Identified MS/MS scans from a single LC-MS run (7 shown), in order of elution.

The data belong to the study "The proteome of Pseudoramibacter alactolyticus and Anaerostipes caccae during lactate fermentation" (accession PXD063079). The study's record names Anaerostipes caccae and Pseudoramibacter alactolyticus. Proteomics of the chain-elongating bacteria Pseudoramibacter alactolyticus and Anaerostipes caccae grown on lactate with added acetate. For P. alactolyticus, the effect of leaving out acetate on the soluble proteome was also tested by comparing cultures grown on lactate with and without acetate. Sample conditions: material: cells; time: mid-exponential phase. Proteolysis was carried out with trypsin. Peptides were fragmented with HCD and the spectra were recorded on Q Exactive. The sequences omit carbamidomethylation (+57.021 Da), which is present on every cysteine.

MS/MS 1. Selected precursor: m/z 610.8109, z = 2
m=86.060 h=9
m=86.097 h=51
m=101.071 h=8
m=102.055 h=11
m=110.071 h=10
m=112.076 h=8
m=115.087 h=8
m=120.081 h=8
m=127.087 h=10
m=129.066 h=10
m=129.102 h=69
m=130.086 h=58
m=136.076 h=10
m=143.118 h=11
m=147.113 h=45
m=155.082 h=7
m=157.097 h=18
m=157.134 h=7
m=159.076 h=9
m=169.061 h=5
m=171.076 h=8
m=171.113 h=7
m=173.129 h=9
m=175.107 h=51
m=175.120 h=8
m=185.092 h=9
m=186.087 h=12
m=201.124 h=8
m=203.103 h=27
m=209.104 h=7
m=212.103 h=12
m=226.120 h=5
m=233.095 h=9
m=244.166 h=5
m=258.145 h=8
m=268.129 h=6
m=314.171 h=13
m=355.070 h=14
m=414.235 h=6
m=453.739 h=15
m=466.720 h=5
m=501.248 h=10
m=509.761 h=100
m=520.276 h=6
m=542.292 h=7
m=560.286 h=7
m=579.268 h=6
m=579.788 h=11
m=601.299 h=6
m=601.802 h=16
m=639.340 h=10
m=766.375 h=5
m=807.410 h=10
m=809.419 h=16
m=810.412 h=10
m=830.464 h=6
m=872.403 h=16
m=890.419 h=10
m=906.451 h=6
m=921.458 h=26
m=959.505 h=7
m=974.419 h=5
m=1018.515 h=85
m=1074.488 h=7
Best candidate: TTPNMRPFEK
Est. probability: 99%
Elemental formula: C53H85N15O16S
Precursor mass error: +4.3 ppm
Bonds covered: 6 of 9
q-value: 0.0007
Protein: Probable nicotinate-nucleotide pyrophosphorylase [carboxylating] (nadC, B0MAU4)
Location: 132-141
Interpreted peaks: y8^2 (509.761), y8 (1018.515), y1-18 (129.102), y1-17 (130.086), a2 (175.107), y1 (147.113), b2 (203.103), y7 (921.458), parent-18^2 (601.802), internal-PN (212.103), imm E (102.055), y6 (807.410), y8-17^2 (501.248), b2-18 (185.092), y2-18 (258.145), imm F (120.081), y9^2 (560.286), y4 (520.276)

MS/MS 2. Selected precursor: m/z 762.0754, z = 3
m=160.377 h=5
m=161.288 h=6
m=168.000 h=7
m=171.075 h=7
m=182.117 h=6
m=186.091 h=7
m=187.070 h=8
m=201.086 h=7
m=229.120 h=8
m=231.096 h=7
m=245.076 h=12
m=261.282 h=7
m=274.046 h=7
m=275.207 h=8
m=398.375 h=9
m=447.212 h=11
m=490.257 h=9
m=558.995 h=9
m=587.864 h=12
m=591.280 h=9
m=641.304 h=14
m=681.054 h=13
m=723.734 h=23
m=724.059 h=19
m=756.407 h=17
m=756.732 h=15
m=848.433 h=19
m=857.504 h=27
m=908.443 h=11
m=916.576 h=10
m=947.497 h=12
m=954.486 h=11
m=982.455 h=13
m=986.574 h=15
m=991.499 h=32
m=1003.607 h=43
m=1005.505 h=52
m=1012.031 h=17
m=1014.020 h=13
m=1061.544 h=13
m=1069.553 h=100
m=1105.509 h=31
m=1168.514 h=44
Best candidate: DEGPRPGTTAEGISGLRPAFKK
Est. probability: 90%
Elemental formula: C99H162N30O32
Precursor mass error: +3.2 ppm
Bonds covered: 8 of 21
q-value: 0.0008
Protein: Acetyl-CoA acetyltransferase (ANACAC_00256, B0M9N4)
Location: 217-238
Interpreted peaks: b21^2 (1069.553), b20^2 (1005.505), b12 (1168.514), y9 (1003.607), y21^3 (723.734), parent-17^3 (756.407), y9-17 (986.574), b13^2 (641.304), b10 (982.455), b2 (245.076), b9-18^2 (447.212), y8 (916.576), y2 (275.207), internal-EG (187.070), internal-AE (201.086)

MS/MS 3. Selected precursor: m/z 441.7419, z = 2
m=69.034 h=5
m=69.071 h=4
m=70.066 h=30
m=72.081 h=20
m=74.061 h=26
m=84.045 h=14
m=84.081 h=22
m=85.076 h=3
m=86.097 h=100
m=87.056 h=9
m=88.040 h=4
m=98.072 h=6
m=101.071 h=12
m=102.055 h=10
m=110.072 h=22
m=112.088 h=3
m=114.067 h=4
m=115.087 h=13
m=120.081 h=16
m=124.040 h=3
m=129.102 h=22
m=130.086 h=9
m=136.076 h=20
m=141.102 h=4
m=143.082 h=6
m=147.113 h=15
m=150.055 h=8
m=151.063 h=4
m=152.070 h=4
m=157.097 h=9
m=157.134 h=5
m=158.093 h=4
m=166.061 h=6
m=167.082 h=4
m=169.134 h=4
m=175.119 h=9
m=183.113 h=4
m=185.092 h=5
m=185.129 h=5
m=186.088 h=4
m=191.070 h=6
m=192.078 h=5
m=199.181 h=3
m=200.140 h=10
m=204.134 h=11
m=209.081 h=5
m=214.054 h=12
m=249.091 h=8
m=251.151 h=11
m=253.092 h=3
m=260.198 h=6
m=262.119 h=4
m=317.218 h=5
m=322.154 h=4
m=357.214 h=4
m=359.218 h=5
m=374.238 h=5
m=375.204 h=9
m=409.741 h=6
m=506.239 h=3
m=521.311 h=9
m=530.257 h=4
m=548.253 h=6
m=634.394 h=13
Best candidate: TM[+15.9949]LFNIK
Est. probability: 99%
Elemental formula: C40H67N9O11S
Precursor mass error: +1.3 ppm
Bonds covered: 5 of 6
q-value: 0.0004
Interpreted peaks: imm L/I (86.097), a1 (74.061), imm K-17 (84.081), y1-18 (129.102), imm F (120.081), y1 (147.113), y5 (634.394), y4 (521.311), y1-17 (130.086), internal-LFN (375.204), imm N (87.056), b2 (249.091), parent-64^2 (409.741), y2 (260.198), b2-64 (185.092), y3 (374.238), y3-17 (357.214)

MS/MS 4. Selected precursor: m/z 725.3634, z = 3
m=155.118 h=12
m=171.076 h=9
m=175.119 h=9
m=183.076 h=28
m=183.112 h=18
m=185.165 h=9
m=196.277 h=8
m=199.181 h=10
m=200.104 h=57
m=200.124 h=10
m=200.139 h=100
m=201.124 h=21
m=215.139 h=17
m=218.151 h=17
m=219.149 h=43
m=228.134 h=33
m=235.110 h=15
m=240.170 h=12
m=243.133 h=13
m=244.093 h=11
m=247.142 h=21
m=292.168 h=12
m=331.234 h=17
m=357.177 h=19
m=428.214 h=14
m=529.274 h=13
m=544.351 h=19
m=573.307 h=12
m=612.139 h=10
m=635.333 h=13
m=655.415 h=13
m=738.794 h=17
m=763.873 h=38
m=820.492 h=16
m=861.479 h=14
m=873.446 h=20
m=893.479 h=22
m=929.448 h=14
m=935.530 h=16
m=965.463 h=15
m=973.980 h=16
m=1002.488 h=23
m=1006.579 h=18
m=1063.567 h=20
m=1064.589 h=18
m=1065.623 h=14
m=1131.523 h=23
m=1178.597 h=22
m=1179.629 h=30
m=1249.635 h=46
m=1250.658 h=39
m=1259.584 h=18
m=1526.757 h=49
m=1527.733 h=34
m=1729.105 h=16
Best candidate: NLEYKPGLQEESEYYAIK
Est. probability: 85%
Elemental formula: C99H148N22O33
Precursor mass error: +4.8 ppm
Bonds covered: 8 of 17
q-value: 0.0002
Protein: Carbamoyl phosphate synthase large chain (carB, B0M8Z5)
Location: 869-886
Interpreted peaks: a2 (200.139), y13 (1526.757), y13^2 (763.873), b2 (228.134), y8 (1002.488), y9 (1131.523), y7 (873.446), b3 (357.177), y10 (1259.584), y3 (331.234), y16^2 (973.980), y16-17^2 (965.463), y7-18^2 (428.214)

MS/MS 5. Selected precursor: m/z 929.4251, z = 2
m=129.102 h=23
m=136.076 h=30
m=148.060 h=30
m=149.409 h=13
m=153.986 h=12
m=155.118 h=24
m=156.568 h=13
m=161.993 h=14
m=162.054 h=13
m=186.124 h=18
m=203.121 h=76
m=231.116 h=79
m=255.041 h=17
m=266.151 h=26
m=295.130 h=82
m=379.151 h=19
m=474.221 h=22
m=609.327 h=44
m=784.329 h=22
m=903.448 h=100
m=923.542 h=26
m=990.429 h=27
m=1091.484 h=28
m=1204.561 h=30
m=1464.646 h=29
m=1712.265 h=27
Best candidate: VMYDCTGKPPATIEFE
Est. probability: 90%
Elemental formula: C82H124N18O27S2
Precursor mass error: +1.7 ppm
Bonds covered: 5 of 15
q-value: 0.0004
Protein: GMP synthase [glutamine-hydrolyzing] (guaA, B0MFA5)
Location: 498-513
Interpreted peaks: y8 (903.448), y2 (295.130), b2 (231.116), a2 (203.121), internal-PPATIE (609.327), y1 (148.060), imm Y (136.076), y13 (1464.646), internal-PPA (266.151), internal-GK (186.124)

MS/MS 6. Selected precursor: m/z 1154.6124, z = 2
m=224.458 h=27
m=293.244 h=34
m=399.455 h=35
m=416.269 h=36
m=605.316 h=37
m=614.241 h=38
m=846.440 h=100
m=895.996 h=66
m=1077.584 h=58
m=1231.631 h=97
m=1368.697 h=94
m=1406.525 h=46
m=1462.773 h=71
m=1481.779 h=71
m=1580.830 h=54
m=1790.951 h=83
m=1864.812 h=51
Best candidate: LTGDMPLVLHGGTGIPDDMIKK
Est. probability: 90%
Elemental formula: C101H170N26O31S2
Precursor mass error: +5.9 ppm
Bonds covered: 5 of 21
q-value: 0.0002
Protein: Fructose-1,6-bisphosphate aldolase, class II (fba, B0MEJ1)
Location: 198-219
Interpreted peaks: y7 (846.440), y12 (1231.631), y13 (1368.697), b15 (1462.773), y14 (1481.779), y17^2 (895.996), b10 (1077.584)

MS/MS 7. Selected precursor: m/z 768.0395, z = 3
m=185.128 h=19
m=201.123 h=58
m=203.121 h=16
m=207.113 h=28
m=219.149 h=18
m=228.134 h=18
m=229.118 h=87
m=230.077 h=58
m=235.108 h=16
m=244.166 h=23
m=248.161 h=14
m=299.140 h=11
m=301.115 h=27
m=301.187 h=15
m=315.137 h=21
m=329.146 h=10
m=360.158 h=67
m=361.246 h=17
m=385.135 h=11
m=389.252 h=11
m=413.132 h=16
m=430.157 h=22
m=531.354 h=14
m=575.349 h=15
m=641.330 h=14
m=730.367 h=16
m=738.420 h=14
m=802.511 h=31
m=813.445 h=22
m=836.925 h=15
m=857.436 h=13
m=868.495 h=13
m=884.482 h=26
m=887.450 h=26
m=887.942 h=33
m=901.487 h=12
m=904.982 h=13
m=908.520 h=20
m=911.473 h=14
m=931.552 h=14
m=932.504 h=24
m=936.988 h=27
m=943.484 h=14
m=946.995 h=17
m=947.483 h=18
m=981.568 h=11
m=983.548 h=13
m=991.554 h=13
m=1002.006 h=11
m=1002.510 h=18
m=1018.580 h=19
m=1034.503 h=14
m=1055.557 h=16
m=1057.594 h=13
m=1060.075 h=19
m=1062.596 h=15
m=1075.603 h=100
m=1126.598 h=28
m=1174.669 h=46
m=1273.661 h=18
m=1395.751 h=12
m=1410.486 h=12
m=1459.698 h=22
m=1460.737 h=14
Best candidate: DNAEVTGGVDAFAM[+15.9949]GIYSVNKK
Est. probability: 99%
Elemental formula: C99H156N26O35S
Precursor mass error: +0.8 ppm
Bonds covered: 13 of 21
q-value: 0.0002
Protein: Basic membrane protein (ANACAC_00400, B0MA26)
Location: 223-244
Interpreted peaks: b2 (230.077), y10 (1126.598), y18^2 (936.988), b3 (301.115), y17^2 (887.450), b4 (430.157), y8 (908.520), y11 (1273.661), b4-17 (413.132), y9 (1055.557), y13^2 (730.367), y5 (575.349), y10-64 (1062.596), y16^2 (836.925), y6 (738.420), y9-64 (991.554), y18-64^2 (904.982), y3 (389.252), internal-GGVD (329.146)
Likely also present: DLMVGSEGTLGIITK/2 at m/z 767.42, with b2 (229.118), y2 (248.161), b3 (360.158), y3 (361.246), y5 (531.354), y9 (931.552), y10 (1018.580), y11 (1075.603), y12 (1174.669)